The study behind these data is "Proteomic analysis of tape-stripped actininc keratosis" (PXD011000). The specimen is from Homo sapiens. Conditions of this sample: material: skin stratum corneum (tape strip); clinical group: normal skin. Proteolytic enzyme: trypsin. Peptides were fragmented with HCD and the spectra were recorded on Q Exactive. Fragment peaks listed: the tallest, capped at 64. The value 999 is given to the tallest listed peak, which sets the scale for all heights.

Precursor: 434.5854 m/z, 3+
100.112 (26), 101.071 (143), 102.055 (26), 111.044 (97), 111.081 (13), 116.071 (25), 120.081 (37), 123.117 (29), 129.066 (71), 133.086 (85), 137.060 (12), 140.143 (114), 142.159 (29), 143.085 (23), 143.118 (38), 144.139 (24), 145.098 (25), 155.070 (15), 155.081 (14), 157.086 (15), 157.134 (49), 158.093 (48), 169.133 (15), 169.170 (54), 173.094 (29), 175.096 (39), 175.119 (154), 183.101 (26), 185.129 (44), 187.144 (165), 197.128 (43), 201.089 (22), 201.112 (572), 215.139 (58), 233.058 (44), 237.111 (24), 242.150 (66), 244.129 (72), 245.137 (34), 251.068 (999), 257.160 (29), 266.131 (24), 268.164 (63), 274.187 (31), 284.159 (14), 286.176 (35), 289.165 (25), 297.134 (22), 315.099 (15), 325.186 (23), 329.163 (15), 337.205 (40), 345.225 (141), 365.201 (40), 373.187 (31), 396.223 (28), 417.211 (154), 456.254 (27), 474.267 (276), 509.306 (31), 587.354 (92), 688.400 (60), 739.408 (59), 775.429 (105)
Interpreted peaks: 175.119 [y1]; 274.187 [y2]; 345.225 [y3]; 474.267 [y4]; 587.354 [y5]; 688.400 [y6]; 775.429 [y7]; 129.066 [b2]; 242.150 [b3]; 158.093 [y1-NH3]; 257.160 [y2-NH3]; 456.254 [y4-H2O]; 396.223 [b5-H2O]; 509.306 [b6-H2O]; 101.071 [a2]; 268.164 [internal-LAT-H2O]; 286.176 [internal-LAT]; 102.055 [imm. E]
Interpretation: GALATISTLEAVR (confidence 0.99)
Precursor error: -0.5 ppm | Intensity explained: 30% | Organism: Homo sapiens | Order taken from the database: G1-A2, A4-I6